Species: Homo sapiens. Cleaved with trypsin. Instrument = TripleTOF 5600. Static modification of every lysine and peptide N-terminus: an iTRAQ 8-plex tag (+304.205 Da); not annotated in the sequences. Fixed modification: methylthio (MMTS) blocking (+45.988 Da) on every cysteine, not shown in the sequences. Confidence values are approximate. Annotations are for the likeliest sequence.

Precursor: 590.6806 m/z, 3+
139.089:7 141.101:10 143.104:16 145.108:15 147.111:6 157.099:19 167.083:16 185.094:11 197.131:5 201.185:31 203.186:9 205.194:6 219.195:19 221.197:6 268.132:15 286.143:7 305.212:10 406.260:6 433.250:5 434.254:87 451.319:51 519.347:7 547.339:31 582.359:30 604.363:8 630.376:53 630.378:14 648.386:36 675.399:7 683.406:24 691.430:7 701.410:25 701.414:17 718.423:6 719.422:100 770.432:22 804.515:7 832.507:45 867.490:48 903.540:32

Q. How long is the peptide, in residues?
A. Residues: 11.

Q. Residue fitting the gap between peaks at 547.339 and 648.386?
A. The two peaks differ by 101.047; this matches threonine (T), residue mass 101.048.

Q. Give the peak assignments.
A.
451.319: y1 +K
582.359: y2 +M
683.406: y3 +T
770.432: y4 +S
867.490: y5 +P
434.254: b1 +E
547.339: b2 +I
648.386: b3 +T
719.422: b4 +A
832.507: b5 +L
903.540: b6 +A
630.376: b3-H2O
701.414: b4-H2O
406.260: a1
519.347: a2
691.430: a4
804.515: a5
305.212: whole tag

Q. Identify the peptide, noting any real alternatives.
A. EITALAPSTMK (99%)

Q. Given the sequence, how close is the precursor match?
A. The error is -1.0 ppm, given a calculated m/z of 590.6812.